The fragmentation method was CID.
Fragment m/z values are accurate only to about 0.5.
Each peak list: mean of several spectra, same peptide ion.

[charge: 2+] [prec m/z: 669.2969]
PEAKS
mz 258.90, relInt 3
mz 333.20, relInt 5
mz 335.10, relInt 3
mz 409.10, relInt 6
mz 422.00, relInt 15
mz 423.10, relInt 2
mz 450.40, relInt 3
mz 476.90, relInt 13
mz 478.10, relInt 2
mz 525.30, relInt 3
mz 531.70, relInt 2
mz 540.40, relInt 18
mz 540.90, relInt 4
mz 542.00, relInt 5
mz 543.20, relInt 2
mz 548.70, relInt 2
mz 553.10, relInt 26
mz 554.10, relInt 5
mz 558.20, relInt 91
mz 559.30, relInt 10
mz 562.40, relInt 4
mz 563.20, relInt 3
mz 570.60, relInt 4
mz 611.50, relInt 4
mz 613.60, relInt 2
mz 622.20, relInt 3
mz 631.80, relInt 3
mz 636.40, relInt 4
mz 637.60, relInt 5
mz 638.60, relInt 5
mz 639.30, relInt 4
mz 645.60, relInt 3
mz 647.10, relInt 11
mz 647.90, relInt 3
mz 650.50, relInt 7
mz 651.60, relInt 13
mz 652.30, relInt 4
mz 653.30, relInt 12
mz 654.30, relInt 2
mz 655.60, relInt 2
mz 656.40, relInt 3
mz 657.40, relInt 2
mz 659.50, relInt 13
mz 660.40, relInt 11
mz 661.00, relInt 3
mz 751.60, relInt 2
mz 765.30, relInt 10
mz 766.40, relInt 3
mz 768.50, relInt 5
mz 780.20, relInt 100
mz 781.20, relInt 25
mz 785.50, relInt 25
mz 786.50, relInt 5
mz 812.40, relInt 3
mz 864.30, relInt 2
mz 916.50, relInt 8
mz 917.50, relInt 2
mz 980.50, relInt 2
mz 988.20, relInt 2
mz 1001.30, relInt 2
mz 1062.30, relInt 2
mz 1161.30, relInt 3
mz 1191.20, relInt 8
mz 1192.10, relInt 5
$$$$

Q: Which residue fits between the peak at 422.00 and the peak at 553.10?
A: Here the gap is 131.10, a match for methionine (M) with its residue mass of 131.04.

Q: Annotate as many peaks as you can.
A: 333.20 is y3, 422.00 is b3, 423.10 is b3 M+1, 540.40 is y9++, 553.10 is b4, 554.10 is b4 M+1, 558.20 is y5, 559.30 is y5 M+1, 653.30 is y6-H2O, 780.20 is b6, 781.20 is b6 M+1, 785.50 is y7, 786.50 is y7 M+1, 916.50 is y8, 917.50 is y8 M+1

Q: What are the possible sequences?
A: Q(pyro)M(ox)YMNLPQGEK (prob. 98%)